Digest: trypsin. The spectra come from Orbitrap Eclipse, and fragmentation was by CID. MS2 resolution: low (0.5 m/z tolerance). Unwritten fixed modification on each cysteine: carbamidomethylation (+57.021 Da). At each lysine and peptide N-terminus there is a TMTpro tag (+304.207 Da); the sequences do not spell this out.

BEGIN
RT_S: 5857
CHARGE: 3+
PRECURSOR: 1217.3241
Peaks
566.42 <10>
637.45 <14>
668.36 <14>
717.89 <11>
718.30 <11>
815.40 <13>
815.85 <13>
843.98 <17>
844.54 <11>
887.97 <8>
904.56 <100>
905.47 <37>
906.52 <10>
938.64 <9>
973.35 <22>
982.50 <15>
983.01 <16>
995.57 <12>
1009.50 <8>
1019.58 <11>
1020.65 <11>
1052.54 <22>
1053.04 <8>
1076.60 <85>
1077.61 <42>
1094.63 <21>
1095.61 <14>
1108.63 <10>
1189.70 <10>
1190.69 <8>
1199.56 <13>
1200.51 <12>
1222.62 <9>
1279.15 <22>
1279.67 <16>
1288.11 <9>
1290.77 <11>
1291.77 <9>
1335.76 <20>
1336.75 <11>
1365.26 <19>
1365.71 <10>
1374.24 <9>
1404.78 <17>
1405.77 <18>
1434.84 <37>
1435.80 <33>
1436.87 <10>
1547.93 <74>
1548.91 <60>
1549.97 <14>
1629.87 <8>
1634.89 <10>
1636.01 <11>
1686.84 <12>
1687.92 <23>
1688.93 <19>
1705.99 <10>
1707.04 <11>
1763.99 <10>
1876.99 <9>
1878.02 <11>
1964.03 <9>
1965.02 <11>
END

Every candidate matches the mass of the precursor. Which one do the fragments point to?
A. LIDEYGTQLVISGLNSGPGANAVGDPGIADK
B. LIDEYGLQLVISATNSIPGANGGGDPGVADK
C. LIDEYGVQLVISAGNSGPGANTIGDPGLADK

It's C: LIDEYGVQLVISAGNSGPGANTIGDPGLADK. Matching b and y ions: 9 for A, 7 for B and 27 for C.

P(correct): 99%
Matched peaks: y2 566.42, y3 637.45, y15++ 843.98, y16++ 887.97, y6 904.56, y6 13C 905.47, b5 938.64, b16++ 983.01, b6 995.57, y7 1019.58, y8 1076.60, y8 13C 1077.61, b7 1094.63, b7 13C 1095.61, y21++ 1108.63, y9 1189.70, y9 13C 1190.69, y10 1290.77, y10 13C 1291.77, b9 1335.76, b9 13C 1336.75, y11 1404.78, y11 13C 1405.77, b10 1434.84, b10 13C 1435.80, b11 1547.93, b11 13C 1548.91, y14 1629.87, b12 1634.89, b12 13C 1636.01, y15 1686.84, b13-H2O 1687.92, b13 1705.99, b13 13C 1707.04, b15 1876.99, b15 13C 1878.02, b16 1964.03, b16 13C 1965.02